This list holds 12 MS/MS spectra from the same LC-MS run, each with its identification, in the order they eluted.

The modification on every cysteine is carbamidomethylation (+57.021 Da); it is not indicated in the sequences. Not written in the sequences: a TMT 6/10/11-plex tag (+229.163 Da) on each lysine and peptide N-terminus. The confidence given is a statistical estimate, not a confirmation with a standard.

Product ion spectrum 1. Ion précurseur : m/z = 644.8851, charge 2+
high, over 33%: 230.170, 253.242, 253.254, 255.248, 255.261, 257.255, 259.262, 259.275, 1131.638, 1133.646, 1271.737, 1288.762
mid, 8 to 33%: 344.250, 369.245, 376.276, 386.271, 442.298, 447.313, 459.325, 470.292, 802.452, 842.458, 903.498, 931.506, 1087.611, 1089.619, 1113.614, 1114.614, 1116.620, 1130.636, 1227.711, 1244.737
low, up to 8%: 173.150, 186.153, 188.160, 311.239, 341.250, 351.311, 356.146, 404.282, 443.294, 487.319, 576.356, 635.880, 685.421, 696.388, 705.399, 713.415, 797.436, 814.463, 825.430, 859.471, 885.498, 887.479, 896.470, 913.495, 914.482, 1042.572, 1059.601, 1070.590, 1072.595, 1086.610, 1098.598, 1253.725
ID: RTPEEAK
How sure: 90%
Theoretical neutral mass: 1287.7552 Da; Explained intensity: 27%
Fragment matches:
1288.762  prec
230.170  cleaved tag
802.452  y5
386.271  b1
903.498  y6
842.458  b5
447.313  y2
376.276  y1
459.325  a2
470.292  b2-NH3
576.356  y3
825.430  b5-NH3
713.415  b4
696.388  b4-NH3
814.463  a5
705.399  y4
896.470  b6-NH3
635.880  prec-H2O^2
885.498  a6
487.319  b2
913.495  b6
685.421  a4

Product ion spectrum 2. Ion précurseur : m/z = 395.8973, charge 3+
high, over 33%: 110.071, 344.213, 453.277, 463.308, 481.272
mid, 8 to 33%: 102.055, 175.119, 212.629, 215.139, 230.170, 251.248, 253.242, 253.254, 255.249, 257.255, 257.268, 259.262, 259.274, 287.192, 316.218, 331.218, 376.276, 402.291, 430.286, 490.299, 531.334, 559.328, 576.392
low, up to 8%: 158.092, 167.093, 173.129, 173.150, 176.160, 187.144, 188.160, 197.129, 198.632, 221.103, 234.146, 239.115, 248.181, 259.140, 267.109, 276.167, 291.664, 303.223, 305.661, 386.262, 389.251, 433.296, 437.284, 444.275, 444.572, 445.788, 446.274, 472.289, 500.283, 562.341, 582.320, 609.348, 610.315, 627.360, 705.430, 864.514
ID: TVEHTLTR
How sure: 99%
Theoretical neutral mass: 1184.6716 Da; Explained intensity: 32%
Fragment matches:
110.071  imm H
230.170  cleaved tag
331.218  b1
559.328  b3
490.299  y4
102.055  imm E
430.286  b2
175.119  y1
531.334  a3
402.291  a2
259.140  y2-NH3
389.251  y3
303.223  a1
276.167  y2
158.092  y1-NH3
627.360  y5
609.348  y5-H2O
472.289  y4-H2O

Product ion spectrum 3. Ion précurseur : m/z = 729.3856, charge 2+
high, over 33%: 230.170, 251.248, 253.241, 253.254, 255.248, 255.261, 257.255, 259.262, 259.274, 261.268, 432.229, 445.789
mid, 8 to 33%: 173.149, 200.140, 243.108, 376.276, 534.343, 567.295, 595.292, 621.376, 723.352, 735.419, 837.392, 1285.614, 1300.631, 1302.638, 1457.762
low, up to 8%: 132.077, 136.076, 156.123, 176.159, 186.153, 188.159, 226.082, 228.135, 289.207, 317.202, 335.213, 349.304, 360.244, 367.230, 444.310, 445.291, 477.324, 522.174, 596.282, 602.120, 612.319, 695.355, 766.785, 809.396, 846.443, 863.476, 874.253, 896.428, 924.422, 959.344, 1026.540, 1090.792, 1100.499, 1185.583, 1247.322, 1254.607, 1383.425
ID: SDYQNSGTK
How sure: 99%
Theoretical neutral mass: 1456.7564 Da; Explained intensity: 28%
Fragment matches:
230.170  cleaved tag
432.229  b2
376.276  y1
1457.762  prec
621.376  y4
723.352  b4
595.292  b3
567.295  a3
837.392  b5
735.419  y5
534.343  y3
317.202  b1
289.207  a1
924.422  b6
695.355  a4
1026.540  y7
809.396  a5
896.428  a6
863.476  y6
136.076  imm Y
846.443  y6-NH3
477.324  y2

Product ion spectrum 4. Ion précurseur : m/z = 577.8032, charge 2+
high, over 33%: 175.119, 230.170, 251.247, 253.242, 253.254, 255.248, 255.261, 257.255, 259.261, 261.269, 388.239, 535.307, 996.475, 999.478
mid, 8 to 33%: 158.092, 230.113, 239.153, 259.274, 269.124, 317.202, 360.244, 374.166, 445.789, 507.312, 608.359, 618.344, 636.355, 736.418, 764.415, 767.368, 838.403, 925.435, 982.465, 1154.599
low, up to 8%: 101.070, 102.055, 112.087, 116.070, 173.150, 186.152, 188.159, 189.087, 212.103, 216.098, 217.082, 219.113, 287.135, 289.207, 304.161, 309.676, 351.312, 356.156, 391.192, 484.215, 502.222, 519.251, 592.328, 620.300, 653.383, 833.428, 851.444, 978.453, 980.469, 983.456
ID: SAFTQSER
How sure: 99%
Theoretical neutral mass: 1153.5930 Da; Explained intensity: 37%
Fragment matches:
175.119  y1
535.307  b3
230.170  cleaved tag
388.239  b2
636.355  b4
1154.599  prec
317.202  b1
158.092  y1-NH3
618.344  b4-H2O
764.415  b5
838.403  y7
767.368  y6
360.244  a2
507.312  a3
736.418  a5
374.166  y3-NH3
608.359  a4
304.161  y2
620.300  y5
102.055  imm E
851.444  b6
289.207  a1
391.192  y3
519.251  y4
287.135  y2-NH3
502.222  y4-NH3
101.070  imm Q
833.428  b6-H2O
112.087  imm R-NH3

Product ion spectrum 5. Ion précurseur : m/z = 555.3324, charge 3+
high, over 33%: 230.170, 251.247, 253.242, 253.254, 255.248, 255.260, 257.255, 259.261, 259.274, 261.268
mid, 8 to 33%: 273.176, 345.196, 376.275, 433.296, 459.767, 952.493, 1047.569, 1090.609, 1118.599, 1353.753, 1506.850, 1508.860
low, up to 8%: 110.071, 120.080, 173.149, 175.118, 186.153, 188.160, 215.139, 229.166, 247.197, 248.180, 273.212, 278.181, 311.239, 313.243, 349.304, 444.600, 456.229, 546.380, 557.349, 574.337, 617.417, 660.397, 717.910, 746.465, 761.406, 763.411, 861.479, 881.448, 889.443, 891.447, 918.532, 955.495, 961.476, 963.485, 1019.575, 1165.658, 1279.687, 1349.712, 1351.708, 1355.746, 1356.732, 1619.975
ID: DKTDEAIGK
How sure: 90%
Theoretical neutral mass: 1662.9761 Da; Explained intensity: 18%
Fragment matches:
230.170  cleaved tag
433.296  y2
1047.569  b5
1118.599  b6
459.767  b4^2
345.196  b1
376.275  y1
1090.609  a6
617.417  y4
746.465  y5
546.380  y3
1019.575  a5
918.532  b4
660.397  y8^2
861.479  y6

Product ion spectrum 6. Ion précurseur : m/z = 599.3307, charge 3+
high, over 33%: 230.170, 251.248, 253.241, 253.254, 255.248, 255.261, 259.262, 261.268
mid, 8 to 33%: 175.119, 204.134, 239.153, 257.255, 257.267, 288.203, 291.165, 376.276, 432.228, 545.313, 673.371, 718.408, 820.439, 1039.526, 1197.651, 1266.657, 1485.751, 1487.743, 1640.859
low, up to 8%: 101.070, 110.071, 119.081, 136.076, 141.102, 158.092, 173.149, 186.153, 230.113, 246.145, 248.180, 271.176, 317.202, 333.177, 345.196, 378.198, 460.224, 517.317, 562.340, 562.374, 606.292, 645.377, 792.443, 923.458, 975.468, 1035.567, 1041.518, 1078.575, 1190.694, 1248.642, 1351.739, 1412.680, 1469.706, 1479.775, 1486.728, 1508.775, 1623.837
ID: SSSDKDTSLELR
How sure: 90%
Theoretical neutral mass: 1794.9729 Da; Explained intensity: 17%
Fragment matches:
230.170  cleaved tag
175.119  y1
288.203  y2
718.408  y6
1266.657  b8
606.292  b4
1078.575  b6
1479.775  y11
1508.775  b10
158.092  y1-NH3
1248.642  b8-H2O
317.202  b1
1190.694  y8
271.176  y2-NH3

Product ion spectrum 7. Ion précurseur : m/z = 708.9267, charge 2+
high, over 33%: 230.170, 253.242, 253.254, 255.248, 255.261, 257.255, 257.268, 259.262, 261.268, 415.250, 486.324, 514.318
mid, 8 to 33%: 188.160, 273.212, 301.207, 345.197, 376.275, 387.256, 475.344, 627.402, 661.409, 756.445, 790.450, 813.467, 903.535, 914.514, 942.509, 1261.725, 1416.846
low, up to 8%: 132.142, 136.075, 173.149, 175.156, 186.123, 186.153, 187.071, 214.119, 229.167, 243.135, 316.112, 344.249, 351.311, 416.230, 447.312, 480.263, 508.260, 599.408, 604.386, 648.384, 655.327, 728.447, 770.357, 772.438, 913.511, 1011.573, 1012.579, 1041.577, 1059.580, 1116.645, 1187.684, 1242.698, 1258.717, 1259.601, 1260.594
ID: ANVIEGEVK
How sure: 99%
Theoretical neutral mass: 1415.8390 Da; Explained intensity: 38%
Fragment matches:
230.170  cleaved tag
415.250  b2
514.318  b3
486.324  a3
376.275  y1
661.409  y4
301.207  b1
273.212  a1
627.402  b4
790.450  y5
1416.846  prec
942.509  b7
475.344  y2
903.535  y6
756.445  b5
813.467  b6
914.514  a7
387.256  a2
599.408  a4
604.386  y3
1116.645  y8
728.447  a5
1041.577  b8
772.438  y5-H2O
316.112  internal EGE

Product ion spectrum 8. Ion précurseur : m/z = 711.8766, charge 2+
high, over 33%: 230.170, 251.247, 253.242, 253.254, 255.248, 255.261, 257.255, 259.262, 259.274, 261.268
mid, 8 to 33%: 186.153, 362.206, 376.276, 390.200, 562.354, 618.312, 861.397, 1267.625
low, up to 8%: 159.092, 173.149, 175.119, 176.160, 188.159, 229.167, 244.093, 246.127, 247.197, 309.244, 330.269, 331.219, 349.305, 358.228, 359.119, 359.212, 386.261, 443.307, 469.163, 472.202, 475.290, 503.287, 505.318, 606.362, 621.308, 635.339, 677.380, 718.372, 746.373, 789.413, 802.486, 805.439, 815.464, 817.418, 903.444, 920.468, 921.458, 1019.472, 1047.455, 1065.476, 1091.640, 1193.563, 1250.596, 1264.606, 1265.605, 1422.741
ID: CIDQDWK
How sure: 99%
Theoretical neutral mass: 1421.7379 Da; Explained intensity: 26%
Fragment matches:
230.170  cleaved tag
618.312  b3
390.200  b1
861.397  b5
562.354  y2
362.206  a1
376.276  y1
503.287  b2
805.439  y4
475.290  a2
746.373  b4
677.380  y3
159.092  imm W
718.372  a4
920.468  y5
1422.741  prec
903.444  y5-NH3

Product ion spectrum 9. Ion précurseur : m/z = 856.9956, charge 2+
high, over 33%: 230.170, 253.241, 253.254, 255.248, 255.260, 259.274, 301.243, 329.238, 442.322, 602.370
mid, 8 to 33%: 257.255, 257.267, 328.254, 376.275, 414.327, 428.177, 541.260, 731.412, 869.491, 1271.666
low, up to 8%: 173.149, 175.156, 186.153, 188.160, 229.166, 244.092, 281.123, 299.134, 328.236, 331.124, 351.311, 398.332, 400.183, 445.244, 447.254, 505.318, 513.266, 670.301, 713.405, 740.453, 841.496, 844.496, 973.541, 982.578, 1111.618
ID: VLPSNEIEPEK
How sure: 99%
Theoretical neutral mass: 1711.9762 Da; Explained intensity: 59%
Fragment matches:
230.170  cleaved tag
329.238  b1
602.370  y3
301.243  a1
442.322  b2
376.275  y1
428.177  internal PSNE
1271.666  y9
731.412  y4
869.491  b6
414.327  a2
541.260  internal PSNEI
299.134  internal PSN
841.496  a6
713.405  y4-H2O
1111.618  b8
740.453  b5
844.496  y5
505.318  y2
331.124  internal SNE
982.578  b7
973.541  y6
281.123  internal PSN-H2O
670.301  internal PSNEIE
244.092  internal NE

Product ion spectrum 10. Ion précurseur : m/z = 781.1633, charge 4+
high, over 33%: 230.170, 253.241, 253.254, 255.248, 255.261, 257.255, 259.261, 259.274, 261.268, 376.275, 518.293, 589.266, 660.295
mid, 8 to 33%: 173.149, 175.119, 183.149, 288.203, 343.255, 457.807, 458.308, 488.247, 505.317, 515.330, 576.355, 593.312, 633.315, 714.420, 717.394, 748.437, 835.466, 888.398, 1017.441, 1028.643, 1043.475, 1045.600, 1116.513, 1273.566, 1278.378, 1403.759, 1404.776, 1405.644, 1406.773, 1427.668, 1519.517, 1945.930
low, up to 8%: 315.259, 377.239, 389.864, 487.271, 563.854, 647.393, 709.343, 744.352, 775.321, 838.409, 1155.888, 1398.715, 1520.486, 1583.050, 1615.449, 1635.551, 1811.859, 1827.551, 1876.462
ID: DEDPGSKDDSIGTTSLPISTAAEK
How sure: 90%
Theoretical neutral mass: 3120.6283 Da; Explained intensity: 21%
Fragment matches:
230.170  cleaved tag
376.275  y1
589.266  b3
835.466  y6
1945.930  b15-H2O
576.355  y3
505.317  y2
748.437  y5
1045.600  y8
744.352  b10-NH3^2
709.343  b9^2
647.393  y4

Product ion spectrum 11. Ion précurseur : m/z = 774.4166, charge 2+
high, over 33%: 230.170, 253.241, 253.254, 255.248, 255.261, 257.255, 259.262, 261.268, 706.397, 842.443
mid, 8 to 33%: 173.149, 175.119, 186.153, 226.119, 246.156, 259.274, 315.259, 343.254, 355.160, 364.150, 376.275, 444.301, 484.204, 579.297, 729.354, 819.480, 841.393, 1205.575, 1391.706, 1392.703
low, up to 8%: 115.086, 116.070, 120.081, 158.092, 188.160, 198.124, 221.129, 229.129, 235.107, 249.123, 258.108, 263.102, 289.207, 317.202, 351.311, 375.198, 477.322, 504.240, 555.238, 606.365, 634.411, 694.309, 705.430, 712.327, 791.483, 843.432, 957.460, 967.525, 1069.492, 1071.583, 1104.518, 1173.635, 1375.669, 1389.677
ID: ITFDLPQEEAR
How sure: 99%
Theoretical neutral mass: 1546.8194 Da; Explained intensity: 37%
Fragment matches:
230.170  cleaved tag
706.397  b4
842.443  y7
175.119  y1
315.259  a1
819.480  b5
246.156  y2
729.354  y6
1205.575  y10
343.254  b1
364.150  internal TFD
355.160  internal PQE
444.301  b2
484.204  internal PQEE
712.327  y6-NH3
158.092  y1-NH3
375.198  y3
957.460  y8
791.483  a5
120.081  imm F
229.129  y2-NH3
555.238  internal PQEEA
1173.635  b8
504.240  y4

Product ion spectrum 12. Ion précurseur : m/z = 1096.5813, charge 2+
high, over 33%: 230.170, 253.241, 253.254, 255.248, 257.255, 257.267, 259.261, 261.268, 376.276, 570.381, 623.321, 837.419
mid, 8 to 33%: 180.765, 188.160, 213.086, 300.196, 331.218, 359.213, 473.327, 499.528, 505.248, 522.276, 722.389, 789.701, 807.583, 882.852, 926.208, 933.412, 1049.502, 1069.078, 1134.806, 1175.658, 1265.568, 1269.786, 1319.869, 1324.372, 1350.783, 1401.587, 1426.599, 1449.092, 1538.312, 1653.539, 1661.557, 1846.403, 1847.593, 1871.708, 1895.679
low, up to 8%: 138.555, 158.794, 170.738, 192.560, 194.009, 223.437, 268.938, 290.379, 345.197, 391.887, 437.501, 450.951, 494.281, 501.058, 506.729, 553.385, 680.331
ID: EYTVDPDSEMLLPPK
How sure: 99%
Theoretical neutral mass: 2191.1488 Da; Explained intensity: 37%
Fragment matches:
837.419  b5
230.170  cleaved tag
570.381  y3
376.276  y1
623.321  b3
473.327  y2
359.213  b1
522.276  b2
331.218  a1
1265.568  b9
722.389  b4
1049.502  b7
494.281  a2

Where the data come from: Source organism: Mytilus galloprovincialis. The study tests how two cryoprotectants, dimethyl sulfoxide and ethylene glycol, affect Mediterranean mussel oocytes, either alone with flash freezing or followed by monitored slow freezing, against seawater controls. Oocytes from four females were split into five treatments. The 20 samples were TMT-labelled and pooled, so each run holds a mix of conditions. Experimental condition: material: oocytes; multiplexed conditions: seawater control, DMSO 1.5 M, ethylene glycol 1.5 M, each cryoprotectant with flash freezing or monitored slow freezing; fraction: 3. Proteins were digested with trypsin. The mass spectrometer was LTQ Orbitrap Elite.